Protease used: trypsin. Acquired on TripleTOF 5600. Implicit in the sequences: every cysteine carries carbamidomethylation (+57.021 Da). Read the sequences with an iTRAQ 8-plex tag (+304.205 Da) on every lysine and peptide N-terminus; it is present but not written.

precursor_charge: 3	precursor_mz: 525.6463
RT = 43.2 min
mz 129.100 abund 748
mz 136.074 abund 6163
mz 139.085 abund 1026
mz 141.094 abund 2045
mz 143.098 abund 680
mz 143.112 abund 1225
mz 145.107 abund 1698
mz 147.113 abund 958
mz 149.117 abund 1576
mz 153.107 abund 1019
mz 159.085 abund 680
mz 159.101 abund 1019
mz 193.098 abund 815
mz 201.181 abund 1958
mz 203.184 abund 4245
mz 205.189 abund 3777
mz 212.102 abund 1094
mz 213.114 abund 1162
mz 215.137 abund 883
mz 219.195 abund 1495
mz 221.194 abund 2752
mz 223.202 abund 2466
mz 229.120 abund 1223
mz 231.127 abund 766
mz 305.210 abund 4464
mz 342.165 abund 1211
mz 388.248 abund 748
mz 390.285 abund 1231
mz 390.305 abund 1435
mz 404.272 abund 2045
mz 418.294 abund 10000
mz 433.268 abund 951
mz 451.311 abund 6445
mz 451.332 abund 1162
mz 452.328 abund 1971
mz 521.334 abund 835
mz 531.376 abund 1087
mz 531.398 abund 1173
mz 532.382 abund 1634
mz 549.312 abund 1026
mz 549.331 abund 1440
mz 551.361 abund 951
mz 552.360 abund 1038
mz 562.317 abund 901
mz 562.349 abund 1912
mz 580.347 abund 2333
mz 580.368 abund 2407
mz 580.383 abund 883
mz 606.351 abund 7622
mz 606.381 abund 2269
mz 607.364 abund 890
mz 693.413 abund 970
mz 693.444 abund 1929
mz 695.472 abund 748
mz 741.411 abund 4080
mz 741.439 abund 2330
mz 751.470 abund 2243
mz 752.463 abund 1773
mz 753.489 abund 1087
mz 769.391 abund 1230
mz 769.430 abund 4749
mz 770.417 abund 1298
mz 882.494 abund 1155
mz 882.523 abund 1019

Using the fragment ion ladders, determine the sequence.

The precursor, m/z 525.6463 with charge state 3+, has neutral mass 1573.917 Da.

y series from the C-terminal end, starting value H2O + H+ (19.018):
y1 451.311: +432.293 = K(+304.21)
y2 580.368: +129.057 = E
y3 693.444: +113.076 = L/I
Going from the last y ion to the whole peptide (MH+): 881.48 = a stretch of undetermined residues

b series from the N-terminal end, starting value H+ (1.007):
b1 418.294: +417.287 = L/I with the terminal +304.21
b2 549.331: +131.037 = M
b3 606.351: +57.020 = G
b4 769.430: +163.079 = Y

Joining the ladders at b 769.430 and y 693.444: 113.06 = L/I

The match is the peptide IMGYIIEK. Its calculated mass is 1573.936 Da. The masses do not tell L from I, so that choice is not read from the ladders.

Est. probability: 99%
Identified fragments: 136.074 Y immonium; 305.210 cleaved tag; 390.305 a1; 418.294 b1; 451.311 y1; 521.334 a2; 549.331 b2; 562.349 y2-H2O; 580.368 y2; 606.351 b3; 693.444 y3; 769.430 b4; 882.494 b5